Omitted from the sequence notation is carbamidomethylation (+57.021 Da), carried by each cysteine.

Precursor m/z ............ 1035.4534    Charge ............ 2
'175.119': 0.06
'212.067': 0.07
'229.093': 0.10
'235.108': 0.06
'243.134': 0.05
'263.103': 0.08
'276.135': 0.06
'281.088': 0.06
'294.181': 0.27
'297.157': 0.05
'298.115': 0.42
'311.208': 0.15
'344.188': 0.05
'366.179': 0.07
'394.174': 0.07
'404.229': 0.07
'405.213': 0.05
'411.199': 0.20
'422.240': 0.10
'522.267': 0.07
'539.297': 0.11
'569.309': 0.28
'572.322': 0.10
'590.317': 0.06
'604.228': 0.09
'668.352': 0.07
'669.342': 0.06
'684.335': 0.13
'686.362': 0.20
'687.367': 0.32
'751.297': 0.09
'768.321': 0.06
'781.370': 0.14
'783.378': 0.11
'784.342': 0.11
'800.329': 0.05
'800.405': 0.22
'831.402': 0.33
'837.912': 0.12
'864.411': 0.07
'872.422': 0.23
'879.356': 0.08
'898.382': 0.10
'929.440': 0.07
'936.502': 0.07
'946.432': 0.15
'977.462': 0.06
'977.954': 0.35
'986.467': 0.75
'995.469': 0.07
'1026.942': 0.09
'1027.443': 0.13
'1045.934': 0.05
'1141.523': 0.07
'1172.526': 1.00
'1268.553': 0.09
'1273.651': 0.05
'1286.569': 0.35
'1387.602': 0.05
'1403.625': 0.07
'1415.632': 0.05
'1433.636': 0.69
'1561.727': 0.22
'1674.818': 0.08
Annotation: 294.181 [y(2)]; 422.240 [y(3)]; 569.309 [y(4)]; 684.335 [y(5)]; 831.402 [y(6)]; 946.432 [y(7)]; 1172.526 [y(9)]; 1286.569 [y(10)]; 1433.636 [y(11)]; 1561.727 [y(12)]; 781.370 [y(12)²⁺]; 1674.818 [y(13)]; 837.912 [y(13)²⁺]; 229.093 [b(2)]; 784.342 [b(6)]; 898.382 [b(7)]; 751.297 [b(12)²⁺]; 404.229 [y(3)-H2O]; 405.213 [y(3)-NH3]; 1268.553 [y(10)-H2O]; 1415.632 [y(11)-H2O]; 872.422 [y(14)-H3PO4²⁺]; 212.067 [b(2)-NH3]; 298.115 [b(3)-H3PO4]; 411.199 [b(4)-H3PO4]; 539.297 [b(5)-H3PO4]; 686.362 [b(6)-H3PO4]; 800.405 [b(7)-H3PO4]; 1141.523 [b(10)-H3PO4]; 1403.625 [b(12)-H3PO4]; 986.467 [parent-H3PO4²⁺]; 1026.942 [parent-NH3²⁺]; 235.108 [int(DF-CO)]; 263.103 [int(DF)]; 276.135 [int(FQ)]; 281.088 [int(S(ph)L)]; 604.228 [int(PEDFD)]; 1027.443 [parent-NH3²⁺ isotope]
Ranked matches: {"NNS(ph)LKFNPEDFDFQFK": "confident, 99%"}
Elemental formula: C92H129N22O31P
Calculated monoisotopic mass: 2068.8932 Da
Intensity explained: 76%
Cleavages seen: 12 of 15
Precursor neutral mass: 2068.892 Da

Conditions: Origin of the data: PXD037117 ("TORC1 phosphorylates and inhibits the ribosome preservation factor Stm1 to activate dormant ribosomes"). The study covers Saccharomyces cerevisiae and Homo sapiens. Sample details: extract: phosphopeptides (Fe(III)-IMAC enrichment). MS used: Orbitrap Fusion Lumos.